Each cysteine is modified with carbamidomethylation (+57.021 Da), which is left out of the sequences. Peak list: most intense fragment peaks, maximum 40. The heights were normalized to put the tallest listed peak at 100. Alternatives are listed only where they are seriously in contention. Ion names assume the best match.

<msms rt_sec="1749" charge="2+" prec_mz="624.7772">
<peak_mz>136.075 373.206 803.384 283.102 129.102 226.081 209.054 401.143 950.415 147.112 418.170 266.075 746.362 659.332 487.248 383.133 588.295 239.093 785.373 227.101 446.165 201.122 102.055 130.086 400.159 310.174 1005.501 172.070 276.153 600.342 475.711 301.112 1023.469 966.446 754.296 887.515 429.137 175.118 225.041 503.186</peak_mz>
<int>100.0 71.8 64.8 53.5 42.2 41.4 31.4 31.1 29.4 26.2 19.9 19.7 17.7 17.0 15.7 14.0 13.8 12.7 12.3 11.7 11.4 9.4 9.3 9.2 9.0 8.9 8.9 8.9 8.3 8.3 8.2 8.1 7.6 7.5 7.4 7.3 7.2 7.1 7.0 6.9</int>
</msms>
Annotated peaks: 147.112 [y1 +K] | 276.153 [y2 +E] | 373.206 [y3 +P] | 487.248 [y4 +N] | 588.295 [y5 +T] | 659.332 [y6 +A] | 746.362 [y7 +S] | 803.384 [y8 +G] | 966.446 [y9 +Y] | 1023.469 [y10 +G] | 226.081 [b2 +(-17.03)-QN] | 283.102 [b3 +G] | 446.165 [b4 +Y] | 503.186 [b5 +G] | 129.102 [y1-18] | 130.086 [y1-17] | 785.373 [y8-18] | 209.054 [b2-17] | 266.075 [b3-17] | 429.137 [b4-17] | 418.170 [a4] | 172.070 [NG internal] | 227.101 [PE internal] | 102.055 [Imm-E] | 136.075 [Imm-Y]
Call: (-17.03)-QNGYGSATNPEK
P(correct): 0.99
Calculated monoisotopic mass: 1247.5418 Da
Mass error: -1.6 ppm
Matched intensity: 78%
Backbone bonds with an ion: 10 of 11
From protein: Calpain-1 catalytic subunit-like (LOC115565931, A0A671WT99)
Protein positions: 17-28
Taxon: Sparus aurata
Order not fixed by the main ion series: Q1-N2

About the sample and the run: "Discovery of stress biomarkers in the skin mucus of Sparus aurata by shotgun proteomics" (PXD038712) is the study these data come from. Material from Sparus aurata was analysed. Experimental condition: material: skin mucus; treatment: repeated net-handling. Digestion enzyme: trypsin. MS/MS acquired on Q Exactive.